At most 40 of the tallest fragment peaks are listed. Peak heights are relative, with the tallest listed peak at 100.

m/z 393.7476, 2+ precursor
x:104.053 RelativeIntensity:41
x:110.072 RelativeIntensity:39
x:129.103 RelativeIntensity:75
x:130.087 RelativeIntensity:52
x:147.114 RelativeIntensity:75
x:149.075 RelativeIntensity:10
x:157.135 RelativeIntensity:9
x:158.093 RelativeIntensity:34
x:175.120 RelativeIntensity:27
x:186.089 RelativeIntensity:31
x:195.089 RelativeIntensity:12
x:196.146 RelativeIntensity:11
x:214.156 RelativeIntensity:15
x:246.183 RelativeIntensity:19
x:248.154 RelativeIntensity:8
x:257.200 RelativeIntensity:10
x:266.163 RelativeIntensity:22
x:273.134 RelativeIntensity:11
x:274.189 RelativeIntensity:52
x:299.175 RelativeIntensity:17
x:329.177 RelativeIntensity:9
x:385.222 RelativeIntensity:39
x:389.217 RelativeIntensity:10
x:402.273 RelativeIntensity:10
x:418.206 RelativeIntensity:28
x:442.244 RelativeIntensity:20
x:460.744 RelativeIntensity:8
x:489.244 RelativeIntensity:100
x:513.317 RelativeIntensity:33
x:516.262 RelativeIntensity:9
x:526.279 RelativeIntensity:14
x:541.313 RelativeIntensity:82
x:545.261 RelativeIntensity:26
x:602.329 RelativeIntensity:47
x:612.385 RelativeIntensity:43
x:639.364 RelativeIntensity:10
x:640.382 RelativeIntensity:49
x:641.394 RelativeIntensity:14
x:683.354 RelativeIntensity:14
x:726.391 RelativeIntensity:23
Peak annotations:
541.313: b5
147.114: y1
129.103: y1-H2O
130.087: y1-NH3
640.382: b6
612.385: a6
385.222: b3
513.317: a5
442.244: b4
246.183: y2
402.273: y4
Sequence: QKQGVVK (0.85)
Mods: none
Formula: C34H63N11O10
Cleavages seen: 4 of 6
Protein: serine-type D-Ala-D-Ala carboxypeptidase (DEACI_2545, A0A8S0XY66)
Residues: 285-291
Taxon: Acididesulfobacillus acetoxydans

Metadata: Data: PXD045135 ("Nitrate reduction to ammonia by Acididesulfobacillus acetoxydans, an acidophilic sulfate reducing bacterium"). In terms of species, the sample is from Acididesulfobacillus acetoxydans. Recorded for this sample: strain: DSM 29876; material: cells; medium: anoxic basal medium with glycerol and yeast extract; time: mid-exponential phase; treatment: nitrate as electron acceptor (20 mM nitrate). The protein sample was treated with trypsin for digestion. Peptides were fragmented with HCD and the spectra were recorded on Orbitrap Exploris 480.